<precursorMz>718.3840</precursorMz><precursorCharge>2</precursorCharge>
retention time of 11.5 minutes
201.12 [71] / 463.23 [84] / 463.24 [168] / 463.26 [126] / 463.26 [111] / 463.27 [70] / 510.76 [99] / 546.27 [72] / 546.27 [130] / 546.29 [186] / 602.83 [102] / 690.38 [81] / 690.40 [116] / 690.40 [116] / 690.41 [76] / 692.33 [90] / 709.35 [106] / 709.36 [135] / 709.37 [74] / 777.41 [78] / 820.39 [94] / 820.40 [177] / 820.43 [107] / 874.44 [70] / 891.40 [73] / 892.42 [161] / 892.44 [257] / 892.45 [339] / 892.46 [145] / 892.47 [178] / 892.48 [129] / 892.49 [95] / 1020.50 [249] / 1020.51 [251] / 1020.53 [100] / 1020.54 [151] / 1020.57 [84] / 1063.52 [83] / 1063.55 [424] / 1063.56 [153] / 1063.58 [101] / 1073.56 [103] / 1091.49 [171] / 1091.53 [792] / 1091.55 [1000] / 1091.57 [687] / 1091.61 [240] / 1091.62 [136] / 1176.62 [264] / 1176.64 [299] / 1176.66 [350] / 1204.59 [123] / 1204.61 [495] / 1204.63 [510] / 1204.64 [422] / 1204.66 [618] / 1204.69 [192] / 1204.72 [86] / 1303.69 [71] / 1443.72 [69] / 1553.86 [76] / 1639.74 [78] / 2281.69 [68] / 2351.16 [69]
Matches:
  TVVRAYSDQAIVN 99%
Modifications: none | Mass error: +4.7 ppm | Stretches of unproven order: T1-V2, V3-Y6
Peaks accounted for:
201.12 [71] (b2) / 463.23 [84] (unknown) / 463.24 [168] (unknown) / 463.26 [126] (unknown) / 463.26 [111] (unknown) / 463.27 [70] (unknown) / 510.76 [99] (b9^2+) / 546.27 [72] (unknown) / 546.27 [130] (b10^2+) / 546.29 [186] (unknown) / 602.83 [102] (b11^2+) / 690.38 [81] (unknown) / 690.40 [116] (b6) / 690.40 [116] (unknown) / 690.41 [76] (unknown) / 692.33 [90] (unknown) / 709.35 [106] (unknown) / 709.36 [135] (unknown) / 709.37 [74] (precursor-H2O^2+) / 777.41 [78] (b7) / 820.39 [94] (unknown) / 820.40 [177] (unknown) / 820.43 [107] (unknown) / 874.44 [70] (b8-H2O) / 891.40 [73] (y8-H2O) / 892.42 [161] (y8-NH3) / 892.44 [257] (unknown) / 892.45 [339] (b8) / 892.46 [145] (unknown) / 892.47 [178] (unknown) / 892.48 [129] (unknown) / 892.49 [95] (unknown) / 1020.50 [249] (unknown) / 1020.51 [251] (b9) / 1020.53 [100] (unknown) / 1020.54 [151] (unknown) / 1020.57 [84] (unknown) / 1063.52 [83] (unknown) / 1063.55 [424] (a10) / 1063.56 [153] (unknown) / 1063.58 [101] (unknown) / 1073.56 [103] (b10-H2O) / 1091.49 [171] (unknown) / 1091.53 [792] (unknown) / 1091.55 [1000] (b10) / 1091.57 [687] (unknown) / 1091.61 [240] (unknown) / 1091.62 [136] (unknown) / 1176.62 [264] (unknown) / 1176.64 [299] (a11) / 1176.66 [350] (unknown) / 1204.59 [123] (unknown) / 1204.61 [495] (unknown) / 1204.63 [510] (b11) / 1204.64 [422] (unknown) / 1204.66 [618] (unknown) / 1204.69 [192] (unknown) / 1204.72 [86] (unknown) / 1303.69 [71] (b12) / 1443.72 [69] (unknown) / 1553.86 [76] (unknown) / 1639.74 [78] (unknown) / 2281.69 [68] (unknown) / 2351.16 [69] (unknown)

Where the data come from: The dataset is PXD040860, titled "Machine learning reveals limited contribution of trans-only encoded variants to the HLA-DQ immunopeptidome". Derived from Homo sapiens. Sample conditions: run type: fraction series; strain: IHW09004; material: HLA-homozygous B lymphoblastoid cells; medium: RPMI with 15% fetal bovine serum and sodium pyruvate; extract: HLA-DQ-bound peptides (SPVL3 antibody affinity eluate); fraction: RP-HPLC fraction 18. Take into account that no protease digestion was applied to these peptides. Instrument = TripleTOF 5600.